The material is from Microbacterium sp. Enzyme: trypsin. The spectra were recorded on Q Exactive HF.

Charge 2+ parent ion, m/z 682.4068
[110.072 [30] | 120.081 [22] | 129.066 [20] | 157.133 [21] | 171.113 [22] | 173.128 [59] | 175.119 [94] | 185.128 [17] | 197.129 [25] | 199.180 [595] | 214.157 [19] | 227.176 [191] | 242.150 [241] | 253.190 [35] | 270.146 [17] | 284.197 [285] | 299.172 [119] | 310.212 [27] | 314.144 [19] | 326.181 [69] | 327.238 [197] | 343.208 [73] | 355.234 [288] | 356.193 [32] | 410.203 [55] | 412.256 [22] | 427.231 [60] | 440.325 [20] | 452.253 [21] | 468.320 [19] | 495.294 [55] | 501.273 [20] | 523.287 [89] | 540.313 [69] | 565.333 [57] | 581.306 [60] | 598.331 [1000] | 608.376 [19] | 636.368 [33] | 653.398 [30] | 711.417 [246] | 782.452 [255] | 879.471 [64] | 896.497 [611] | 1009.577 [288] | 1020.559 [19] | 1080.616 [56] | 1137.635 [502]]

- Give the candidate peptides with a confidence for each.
  * LIGAINALPSAPAR (0.99)

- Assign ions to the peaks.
  y1 (175.119), y3 (343.208), y5 (501.273), y6 (598.331), y7 (711.417), y8 (782.452), y9 (896.497), y10 (1009.577), y11 (1080.616), y12 (1137.635), b2 (227.176), b3 (284.197), b4 (355.234), b5 (468.320), b7 (653.398), y3-17 (326.181), y6-17 (581.306), y9-17 (879.471), b6-17 (565.333), b7-17 (636.368), a2 (199.180), a4 (327.238), a5 (440.325), internal-GA (129.066), internal-AI-28 (157.133), internal-IG (171.113), internal-AI (185.128), internal-IGA (242.150), internal-AIN (299.172), internal-GAIN (356.193), internal-INAL (412.256)